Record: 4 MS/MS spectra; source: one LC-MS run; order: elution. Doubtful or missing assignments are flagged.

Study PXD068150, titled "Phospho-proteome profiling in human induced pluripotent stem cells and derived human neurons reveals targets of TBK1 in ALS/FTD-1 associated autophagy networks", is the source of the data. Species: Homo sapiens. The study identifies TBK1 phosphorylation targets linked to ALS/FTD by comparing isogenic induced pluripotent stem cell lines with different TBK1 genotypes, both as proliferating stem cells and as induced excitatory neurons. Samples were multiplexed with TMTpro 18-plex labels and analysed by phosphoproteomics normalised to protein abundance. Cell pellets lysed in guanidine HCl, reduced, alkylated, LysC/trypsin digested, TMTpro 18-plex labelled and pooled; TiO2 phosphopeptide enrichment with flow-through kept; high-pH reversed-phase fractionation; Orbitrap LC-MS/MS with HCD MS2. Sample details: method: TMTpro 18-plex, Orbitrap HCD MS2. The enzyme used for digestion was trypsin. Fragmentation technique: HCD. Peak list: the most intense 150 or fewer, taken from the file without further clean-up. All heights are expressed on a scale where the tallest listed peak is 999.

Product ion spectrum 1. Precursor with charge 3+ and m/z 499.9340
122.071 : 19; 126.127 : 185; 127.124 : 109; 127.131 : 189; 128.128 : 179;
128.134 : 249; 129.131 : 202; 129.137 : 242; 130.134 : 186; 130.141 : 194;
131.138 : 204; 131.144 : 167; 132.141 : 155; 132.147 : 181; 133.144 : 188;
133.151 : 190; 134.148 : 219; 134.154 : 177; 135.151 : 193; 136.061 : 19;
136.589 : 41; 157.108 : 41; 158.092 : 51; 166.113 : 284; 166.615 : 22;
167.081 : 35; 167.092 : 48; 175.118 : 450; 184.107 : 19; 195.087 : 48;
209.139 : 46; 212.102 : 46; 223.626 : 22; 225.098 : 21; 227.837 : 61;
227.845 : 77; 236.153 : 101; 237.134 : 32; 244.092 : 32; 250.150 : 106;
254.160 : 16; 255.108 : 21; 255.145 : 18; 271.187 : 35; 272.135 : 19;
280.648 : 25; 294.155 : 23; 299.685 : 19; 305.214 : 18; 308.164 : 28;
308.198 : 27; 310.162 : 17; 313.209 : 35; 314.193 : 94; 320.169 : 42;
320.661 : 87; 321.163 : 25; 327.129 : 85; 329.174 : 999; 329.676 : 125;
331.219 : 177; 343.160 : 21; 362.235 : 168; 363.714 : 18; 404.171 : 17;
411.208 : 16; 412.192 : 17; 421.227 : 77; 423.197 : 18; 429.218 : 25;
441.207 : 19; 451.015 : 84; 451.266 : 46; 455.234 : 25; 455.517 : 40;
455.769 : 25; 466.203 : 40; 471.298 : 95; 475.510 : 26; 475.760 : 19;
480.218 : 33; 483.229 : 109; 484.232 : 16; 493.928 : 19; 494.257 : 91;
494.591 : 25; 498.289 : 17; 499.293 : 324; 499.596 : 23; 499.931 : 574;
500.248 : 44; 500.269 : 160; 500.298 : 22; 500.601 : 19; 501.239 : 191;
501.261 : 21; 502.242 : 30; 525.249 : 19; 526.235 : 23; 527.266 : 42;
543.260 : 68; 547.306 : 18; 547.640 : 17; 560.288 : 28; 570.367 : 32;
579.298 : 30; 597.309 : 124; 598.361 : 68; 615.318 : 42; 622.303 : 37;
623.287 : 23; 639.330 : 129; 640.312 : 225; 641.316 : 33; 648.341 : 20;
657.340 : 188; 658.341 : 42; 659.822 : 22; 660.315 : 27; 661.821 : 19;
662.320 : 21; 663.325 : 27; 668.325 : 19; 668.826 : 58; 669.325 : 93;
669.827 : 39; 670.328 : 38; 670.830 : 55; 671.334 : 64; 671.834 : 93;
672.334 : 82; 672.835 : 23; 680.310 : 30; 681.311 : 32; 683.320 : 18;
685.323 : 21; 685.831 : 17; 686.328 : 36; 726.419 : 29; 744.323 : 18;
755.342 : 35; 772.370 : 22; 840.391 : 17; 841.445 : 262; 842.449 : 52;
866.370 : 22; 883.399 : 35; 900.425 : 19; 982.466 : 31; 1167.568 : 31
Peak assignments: y1 +R at 175.118, y2 +R at 331.219, y2++ at 166.113, y3++ +D at 223.626, y4 +N at 560.288, y4++ at 280.648, y5 +P at 657.340, y5++ at 329.174, y6 +D at 772.370, y7 +Q at 900.425, b1 +[TMTpro]-G at 362.235, b2++ +H at 250.150, b3 +V at 598.361, b3++ at 299.685, b4 +Q at 726.419, b4++ at 363.714, b5 +D at 841.445, b5++ at 421.227, b8 +PND at 1167.568, y1-H2O at 157.108, y1-NH3 at 158.092, y2-H2O at 313.209, y2-NH3 at 314.193, y3-NH3 at 429.218, y4-NH3 at 543.260, y4-NH3++ at 272.135, y5-H2O at 639.330, y5-NH3 at 640.312, y5-H2O++ at 320.169, y5-NH3++ at 320.661, y6-NH3 at 755.342, y7-NH3 at 883.399, y8-NH3 at 982.466, a2 at 471.298, a3 at 570.367, parent-H2O+++ at 493.928, parent-NH3+++ at 494.257, parent+++ at 499.931, internal PN-CO at 184.107, internal HV-CO at 209.139, internal PN at 212.102, internal HV at 237.134, internal QD at 244.092, internal DPN at 327.129, internal VQD at 343.160, internal HVQD at 480.218, internal PNDR at 483.229, tag ion at 305.214, tag reporter at 126.127, tag reporter at 127.124, tag reporter at 127.131, tag reporter at 128.128, tag reporter at 128.134, tag reporter at 129.131, tag reporter at 129.137, tag reporter at 130.134, tag reporter at 130.141, tag reporter at 131.138, tag reporter at 131.144, tag reporter at 132.141, tag reporter at 132.147, tag reporter at 133.144, tag reporter at 133.151, tag reporter at 134.148, tag reporter at 134.154, tag reporter at 135.151, y2++ M+1 at 166.615, y5-NH3++ M+1 at 321.163, y5++ M+1 at 329.676, internal PNDR M+1 at 484.232, parent-NH3+++ M+1 at 494.591, parent+++ M+1 at 500.269, parent+++ M+2 at 500.601, y5-NH3 M+1 at 641.316, y5 M+1 at 658.341, b5 M+1 at 842.449
Proposed peptides:
* [TMTpro]-GHVQDPNDRR, high
Monoisotopic mass: 1496.7769 Da; Matched intensity: 75%; Cleavages seen: 9 of 9

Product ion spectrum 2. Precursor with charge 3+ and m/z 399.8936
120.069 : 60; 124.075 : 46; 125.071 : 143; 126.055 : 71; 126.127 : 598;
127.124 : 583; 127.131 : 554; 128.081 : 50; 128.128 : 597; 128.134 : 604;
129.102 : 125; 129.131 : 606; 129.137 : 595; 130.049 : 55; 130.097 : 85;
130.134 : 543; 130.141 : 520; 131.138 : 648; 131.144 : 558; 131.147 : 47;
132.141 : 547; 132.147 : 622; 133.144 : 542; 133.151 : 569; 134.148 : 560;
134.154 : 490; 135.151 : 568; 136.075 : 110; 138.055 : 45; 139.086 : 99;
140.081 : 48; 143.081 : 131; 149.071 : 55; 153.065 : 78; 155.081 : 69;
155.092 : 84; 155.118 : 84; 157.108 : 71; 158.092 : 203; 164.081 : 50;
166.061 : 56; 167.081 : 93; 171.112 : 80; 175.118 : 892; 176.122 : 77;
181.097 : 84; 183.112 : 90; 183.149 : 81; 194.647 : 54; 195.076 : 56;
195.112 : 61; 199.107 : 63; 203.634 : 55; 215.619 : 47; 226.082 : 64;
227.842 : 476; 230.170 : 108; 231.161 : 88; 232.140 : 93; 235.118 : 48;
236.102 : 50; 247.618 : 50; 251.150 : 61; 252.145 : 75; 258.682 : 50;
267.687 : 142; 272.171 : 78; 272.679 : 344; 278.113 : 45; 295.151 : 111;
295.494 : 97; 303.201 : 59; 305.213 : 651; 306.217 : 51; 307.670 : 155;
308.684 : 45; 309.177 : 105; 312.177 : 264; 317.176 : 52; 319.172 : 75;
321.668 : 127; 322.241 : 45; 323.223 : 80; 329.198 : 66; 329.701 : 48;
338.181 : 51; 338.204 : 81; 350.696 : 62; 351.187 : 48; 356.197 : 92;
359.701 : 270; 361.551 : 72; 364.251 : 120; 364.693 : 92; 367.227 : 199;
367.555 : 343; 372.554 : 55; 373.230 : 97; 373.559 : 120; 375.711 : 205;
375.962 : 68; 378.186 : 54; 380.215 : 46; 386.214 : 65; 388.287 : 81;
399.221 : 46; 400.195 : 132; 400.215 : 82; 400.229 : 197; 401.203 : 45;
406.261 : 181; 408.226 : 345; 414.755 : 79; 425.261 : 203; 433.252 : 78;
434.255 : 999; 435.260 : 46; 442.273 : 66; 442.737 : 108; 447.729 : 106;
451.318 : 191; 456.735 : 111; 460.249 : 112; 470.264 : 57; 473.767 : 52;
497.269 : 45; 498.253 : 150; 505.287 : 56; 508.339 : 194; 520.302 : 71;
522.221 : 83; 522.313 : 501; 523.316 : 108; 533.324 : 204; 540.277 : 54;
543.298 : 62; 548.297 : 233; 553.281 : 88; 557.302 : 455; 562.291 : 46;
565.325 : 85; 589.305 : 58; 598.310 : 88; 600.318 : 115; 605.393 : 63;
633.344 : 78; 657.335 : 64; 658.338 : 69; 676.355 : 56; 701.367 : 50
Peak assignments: y1 +R at 175.118, y2 +H at 312.177, y3 +I at 425.261, y4 +P at 522.313, b1 +[TMTpro]-E at 434.255, b2 +N at 548.297, b3 +Q at 676.355, y1-H2O at 157.108, y1-NH3 at 158.092, y2-NH3 at 295.151, y4-NH3 at 505.287, y5-NH3 at 633.344, y5-NH3++ at 317.176, a1 at 406.261, a2 at 520.302, tag ion at 305.213, tag reporter at 126.127, tag reporter at 127.124, tag reporter at 127.131, tag reporter at 128.128, tag reporter at 128.134, tag reporter at 129.131, tag reporter at 129.137, tag reporter at 130.134, tag reporter at 130.141, tag reporter at 131.138, tag reporter at 131.144, tag reporter at 131.147, tag reporter at 132.141, tag reporter at 132.147, tag reporter at 133.144, tag reporter at 133.151, tag reporter at 134.148, tag reporter at 134.154, tag reporter at 135.151, y1 M+1 at 176.122, tag ion M+1 at 306.217, b1 M+1 at 435.260, y4 M+1 at 523.316
Proposed peptides:
* [TMTpro]-ENQPIHR, high
Monoisotopic mass: 1196.6587 Da; Matched intensity: 58%; Cleavages seen: 6 of 6

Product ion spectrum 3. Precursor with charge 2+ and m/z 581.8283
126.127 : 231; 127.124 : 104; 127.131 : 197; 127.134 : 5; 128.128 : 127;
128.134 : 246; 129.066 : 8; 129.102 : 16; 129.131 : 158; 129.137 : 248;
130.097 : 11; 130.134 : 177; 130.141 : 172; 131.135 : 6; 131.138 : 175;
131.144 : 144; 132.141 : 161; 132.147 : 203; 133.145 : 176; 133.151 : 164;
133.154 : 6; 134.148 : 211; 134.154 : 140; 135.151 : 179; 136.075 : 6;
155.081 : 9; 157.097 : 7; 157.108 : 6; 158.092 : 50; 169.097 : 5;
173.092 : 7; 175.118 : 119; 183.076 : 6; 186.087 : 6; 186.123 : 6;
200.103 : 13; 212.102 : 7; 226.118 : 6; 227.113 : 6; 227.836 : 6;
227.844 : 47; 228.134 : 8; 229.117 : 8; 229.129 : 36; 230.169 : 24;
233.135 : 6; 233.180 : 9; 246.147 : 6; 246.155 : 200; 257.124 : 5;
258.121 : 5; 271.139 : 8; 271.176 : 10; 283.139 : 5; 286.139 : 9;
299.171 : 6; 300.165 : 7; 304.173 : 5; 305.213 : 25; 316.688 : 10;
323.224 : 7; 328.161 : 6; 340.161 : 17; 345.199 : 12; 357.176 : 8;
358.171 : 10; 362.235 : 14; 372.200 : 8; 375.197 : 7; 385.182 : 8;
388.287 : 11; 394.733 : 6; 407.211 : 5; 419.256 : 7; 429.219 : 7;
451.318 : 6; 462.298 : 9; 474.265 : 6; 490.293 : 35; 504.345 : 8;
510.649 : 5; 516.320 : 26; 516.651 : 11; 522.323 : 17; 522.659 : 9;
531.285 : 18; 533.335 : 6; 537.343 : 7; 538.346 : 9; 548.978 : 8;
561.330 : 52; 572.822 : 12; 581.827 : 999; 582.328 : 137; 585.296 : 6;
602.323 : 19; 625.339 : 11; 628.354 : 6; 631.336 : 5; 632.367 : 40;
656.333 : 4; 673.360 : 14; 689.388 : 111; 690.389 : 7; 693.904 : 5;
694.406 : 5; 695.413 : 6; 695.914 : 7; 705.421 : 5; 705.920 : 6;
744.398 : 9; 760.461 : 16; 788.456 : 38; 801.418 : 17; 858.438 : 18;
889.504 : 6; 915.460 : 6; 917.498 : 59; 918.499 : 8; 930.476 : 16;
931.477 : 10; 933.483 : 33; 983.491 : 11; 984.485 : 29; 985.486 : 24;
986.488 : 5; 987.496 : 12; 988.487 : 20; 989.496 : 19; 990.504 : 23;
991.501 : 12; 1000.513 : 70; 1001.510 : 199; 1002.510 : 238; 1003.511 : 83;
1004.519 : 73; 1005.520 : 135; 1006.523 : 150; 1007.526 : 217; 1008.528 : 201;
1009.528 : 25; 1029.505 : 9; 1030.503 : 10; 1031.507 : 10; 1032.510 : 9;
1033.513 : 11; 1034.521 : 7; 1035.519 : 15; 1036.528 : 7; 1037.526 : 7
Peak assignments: y1 +R at 175.118, y2 +A at 246.155, y3 +E at 375.197, y4 +V at 474.265, y5 +G at 531.285, y6 +A at 602.323, y7 +A at 673.360, y8 +A at 744.398, y9 +G at 801.418, b1 +[TMTpro]-G at 362.235, b2 +G at 419.256, b3 +A at 490.293, b4 +A at 561.330, b5 +A at 632.367, b6 +G at 689.388, b7 +V at 788.456, b8 +E at 917.498, y1-H2O at 157.108, y1-NH3 at 158.092, y2-NH3 at 229.129, y3-NH3 at 358.171, y6-NH3 at 585.296, y7-NH3 at 656.333, a3 at 462.298, a4 at 533.335, a7 at 760.461, a8 at 889.504, parent-H2O++ at 572.822, parent++ at 581.827, internal GAA at 200.103, internal AGV at 228.134, internal GAAA at 271.139, internal GVE at 286.139, internal AAGV at 299.171, internal AGVE at 357.176, tag ion at 305.213, tag reporter at 126.127, tag reporter at 127.124, tag reporter at 127.131, tag reporter at 127.134, tag reporter at 128.128, tag reporter at 128.134, tag reporter at 129.131, tag reporter at 129.137, tag reporter at 130.134, tag reporter at 130.141, tag reporter at 131.135, tag reporter at 131.138, tag reporter at 131.144, tag reporter at 132.141, tag reporter at 132.147, tag reporter at 133.145, tag reporter at 133.151, tag reporter at 133.154, tag reporter at 134.148, tag reporter at 134.154, tag reporter at 135.151, parent++ M+1 at 582.328, b6 M+1 at 690.389, b8 M+1 at 918.499
Proposed peptides:
* [TMTpro]-GGAAAGVEAR, high
Monoisotopic mass: 1161.6427 Da; Matched intensity: 71%; Cleavages seen: 9 of 9

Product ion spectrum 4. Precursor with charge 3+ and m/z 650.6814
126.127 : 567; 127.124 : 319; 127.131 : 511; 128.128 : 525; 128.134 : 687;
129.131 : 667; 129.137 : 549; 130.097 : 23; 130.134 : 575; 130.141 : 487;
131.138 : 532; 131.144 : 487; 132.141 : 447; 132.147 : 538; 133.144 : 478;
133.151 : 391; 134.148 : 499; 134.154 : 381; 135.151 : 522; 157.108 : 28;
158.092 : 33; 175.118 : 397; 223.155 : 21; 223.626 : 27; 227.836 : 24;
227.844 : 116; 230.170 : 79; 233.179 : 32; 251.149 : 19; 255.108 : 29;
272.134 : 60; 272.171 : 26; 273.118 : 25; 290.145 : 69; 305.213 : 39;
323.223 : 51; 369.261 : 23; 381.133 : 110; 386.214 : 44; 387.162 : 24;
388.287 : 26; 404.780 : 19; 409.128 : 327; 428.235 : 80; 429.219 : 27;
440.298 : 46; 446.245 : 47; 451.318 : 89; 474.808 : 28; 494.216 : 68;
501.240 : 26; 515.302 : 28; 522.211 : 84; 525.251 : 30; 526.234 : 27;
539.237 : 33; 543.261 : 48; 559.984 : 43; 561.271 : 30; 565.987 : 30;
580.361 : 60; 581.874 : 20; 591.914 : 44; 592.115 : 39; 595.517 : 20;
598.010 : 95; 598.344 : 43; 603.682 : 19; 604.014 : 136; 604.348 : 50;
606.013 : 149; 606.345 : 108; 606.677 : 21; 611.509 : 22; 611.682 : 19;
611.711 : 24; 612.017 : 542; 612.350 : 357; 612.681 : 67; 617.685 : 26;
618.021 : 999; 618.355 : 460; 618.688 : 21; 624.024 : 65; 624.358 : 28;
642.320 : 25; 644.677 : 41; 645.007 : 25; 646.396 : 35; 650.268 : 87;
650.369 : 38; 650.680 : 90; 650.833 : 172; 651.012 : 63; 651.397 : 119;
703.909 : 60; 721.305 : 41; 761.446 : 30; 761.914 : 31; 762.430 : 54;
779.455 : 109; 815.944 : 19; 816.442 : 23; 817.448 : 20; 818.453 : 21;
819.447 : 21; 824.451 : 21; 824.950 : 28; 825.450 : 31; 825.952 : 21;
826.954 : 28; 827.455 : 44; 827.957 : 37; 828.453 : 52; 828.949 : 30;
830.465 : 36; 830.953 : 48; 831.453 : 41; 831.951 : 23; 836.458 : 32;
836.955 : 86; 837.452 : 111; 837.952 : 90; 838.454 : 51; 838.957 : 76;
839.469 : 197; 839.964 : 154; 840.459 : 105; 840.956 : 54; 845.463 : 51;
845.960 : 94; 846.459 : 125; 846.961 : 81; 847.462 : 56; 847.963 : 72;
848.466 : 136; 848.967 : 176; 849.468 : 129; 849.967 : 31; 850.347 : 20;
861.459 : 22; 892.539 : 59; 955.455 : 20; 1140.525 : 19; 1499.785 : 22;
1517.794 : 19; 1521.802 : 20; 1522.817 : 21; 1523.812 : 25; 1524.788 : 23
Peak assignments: y1 +R at 175.118, y2 +D at 290.145, y3 +R at 446.245, y3++ at 223.626, y4 +D at 561.271, b1++ +[TMTpro]-K[TMTpro] at 369.261, b2++ +A at 404.780, b3++ +A at 440.298, b9++ at 830.953, y1-H2O at 157.108, y1-NH3 at 158.092, y2-H2O at 272.134, y2-NH3 at 273.118, y3-H2O at 428.235, y3-NH3 at 429.219, y4-H2O at 543.261, b4-H3PO4++ at 474.808, b6-H3PO4++ at 581.874, b7-H3PO4++ at 646.396, b8-H3PO4++ at 703.909, b10-H3PO4++ at 839.469, parent-H3PO4+++ at 618.021, parent-H2O+++ at 644.677, parent+++ at 650.680, internal DRD at 387.162, tag ion at 305.213, tag reporter at 126.127, tag reporter at 127.124, tag reporter at 127.131, tag reporter at 128.128, tag reporter at 128.134, tag reporter at 129.131, tag reporter at 129.137, tag reporter at 130.134, tag reporter at 130.141, tag reporter at 131.138, tag reporter at 131.144, tag reporter at 132.141, tag reporter at 132.147, tag reporter at 133.144, tag reporter at 133.151, tag reporter at 134.148, tag reporter at 134.154, tag reporter at 135.151, parent-H3PO4+++ M+1 at 618.355, parent-H3PO4+++ M+2 at 618.688, parent-H2O+++ M+1 at 645.007, parent+++ M+1 at 651.012, b9++ M+1 at 831.453, b9++ M+2 at 831.951, b10-H3PO4++ M+1 at 839.964, b10-H3PO4++ M+2 at 840.459, b10-H3PO4++ M+3 at 840.956
Proposed peptides:
* [TMTpro]-K[TMTpro]AAS[Phospho]LTEDRDR, medium
* [TMTpro]-K[TMTpro]AASLT[Phospho]EDRDR, very low
Same sequence; the site is what is uncertain.